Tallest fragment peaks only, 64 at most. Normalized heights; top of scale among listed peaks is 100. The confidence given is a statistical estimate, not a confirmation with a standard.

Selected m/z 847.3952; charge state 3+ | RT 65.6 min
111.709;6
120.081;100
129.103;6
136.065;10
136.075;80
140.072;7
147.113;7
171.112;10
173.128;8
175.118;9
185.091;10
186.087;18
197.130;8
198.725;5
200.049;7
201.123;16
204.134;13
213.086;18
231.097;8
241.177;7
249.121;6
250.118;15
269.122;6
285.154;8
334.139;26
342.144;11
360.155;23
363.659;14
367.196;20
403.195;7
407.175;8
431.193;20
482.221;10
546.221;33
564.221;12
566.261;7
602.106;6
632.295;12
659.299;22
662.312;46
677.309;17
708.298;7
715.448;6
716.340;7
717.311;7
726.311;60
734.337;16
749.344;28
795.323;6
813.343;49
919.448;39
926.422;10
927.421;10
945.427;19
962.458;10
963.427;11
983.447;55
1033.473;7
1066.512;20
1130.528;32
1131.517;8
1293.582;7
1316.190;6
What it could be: {"ETFADIGQTVANYFGLSPM[Oxidation]DYGK": "99%"}
Modifications: oxidation on M19 | Chemical formula: C114H166N26O38S | Matched intensity: 84% | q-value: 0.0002
Assignments: imm. F 120.081; imm. Y 136.075; y6 726.311; y9 983.447; y7 813.343; y6-CH4SO 662.312; y9-CH4SO 919.448; b5-H2O 546.221; y10 1130.528; y7-CH4SO 749.344; int FAD 334.139; b3-H2O 360.155; b6-H2O 659.299; y3 367.196; y10-CH4SO 1066.512; b4-H2O 431.193; b9-H2O 945.427; b2-H2O 213.086; int GQ 186.087; b6 677.309; int TV 201.123; b7 734.337; y6++ 363.659; y2 204.134; b5 564.221; b9 963.427; int SP 185.091; y4 482.221; y8 iso1 927.421; y8 926.422; int IG 171.112; b2 231.097; int VAN 285.154; y7++ 407.175; int TV-CO 173.128; y6-H2O 708.298; y1 147.113; y11 1293.582; y1-H2O 129.103; y7-H2O 795.323; int TF 249.121

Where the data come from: Cleaved with trypsin. Data were collected with HCD fragmentation on Q Exactive.